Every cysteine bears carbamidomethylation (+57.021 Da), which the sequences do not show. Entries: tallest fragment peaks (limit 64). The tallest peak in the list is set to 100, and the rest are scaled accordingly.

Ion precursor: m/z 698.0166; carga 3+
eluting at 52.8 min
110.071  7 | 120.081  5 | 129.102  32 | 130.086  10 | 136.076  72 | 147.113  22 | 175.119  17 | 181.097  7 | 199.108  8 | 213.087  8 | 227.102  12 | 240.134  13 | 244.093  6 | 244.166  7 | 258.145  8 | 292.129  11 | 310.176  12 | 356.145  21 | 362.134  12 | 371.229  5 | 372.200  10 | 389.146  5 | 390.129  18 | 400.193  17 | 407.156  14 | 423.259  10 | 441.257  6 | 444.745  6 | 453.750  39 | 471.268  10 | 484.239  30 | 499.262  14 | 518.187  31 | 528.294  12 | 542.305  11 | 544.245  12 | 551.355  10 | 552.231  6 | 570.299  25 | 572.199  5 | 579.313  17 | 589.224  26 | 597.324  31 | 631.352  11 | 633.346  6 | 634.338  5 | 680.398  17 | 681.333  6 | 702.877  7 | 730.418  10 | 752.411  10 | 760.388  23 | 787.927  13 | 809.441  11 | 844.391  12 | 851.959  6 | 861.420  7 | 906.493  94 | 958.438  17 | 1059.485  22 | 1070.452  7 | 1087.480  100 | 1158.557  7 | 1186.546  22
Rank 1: (pyro)-QDYQAVRNEVPEEKLYK (secure, 99%)
Elemental formula: C93H142N24O31; Theoretical neutral mass: 2091.0273 Da; Matched intensity: 82%; From protein: Plasma membrane calcium-transporting ATPase 4 (ATP2B4, P23634); Residues: 548-564; Measured neutral mass: 2091.028 Da; Order not fixed by the main ion series: Q1-Y3
Annotated peaks: 147.113 is y1, 310.176 is y2, 423.259 is y3, 551.355 is y4, 680.398 is y5, 809.441 is y6, 906.493 is y7, 453.750 is y7²⁺, 702.877 is y11²⁺, 752.411 is y12²⁺, 787.927 is y13²⁺, 851.959 is y14²⁺, 390.129 is b3, 518.187 is b4, 589.224 is b5, 844.391 is b7, 958.438 is b8, 1087.480 is b9, 544.245 is b9²⁺, 1186.546 is b10, 129.102 is y1-H2O, 130.086 is y1-NH3, 444.745 is y7-H2O²⁺, 572.199 is b5-NH3, 1070.452 is b9-NH3, 362.134 is a3, 1059.485 is a9, 1158.557 is a10, 199.108 is int. PE-CO, 227.102 is int. PE, 240.134 is int. EK-H2O, 244.093 is int. NE, 258.145 is int. EK, 292.129 is int. YQ, 356.145 is int. PEE, 371.229 is int. EKL, 400.193 is int. RNE, 407.156 is int. DYQ, 441.257 is int. AVRN, 484.239 is int. PEEK, 499.262 is int. VRNE, 597.324 is int. PEEKL, 760.388 is int. PEEKLY, 136.076 is imm(Y)

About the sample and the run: The sample comes from Homo sapiens. Experimental condition: clinical group: histologically normal; time: adult; material: frontal cortex; extract: basic reversed-phase peptide fractionation; method: basic reversed-phase fractionation, LTQ Orbitrap Elite; fraction: 08. Protease: trypsin. Peptides were fragmented with HCD.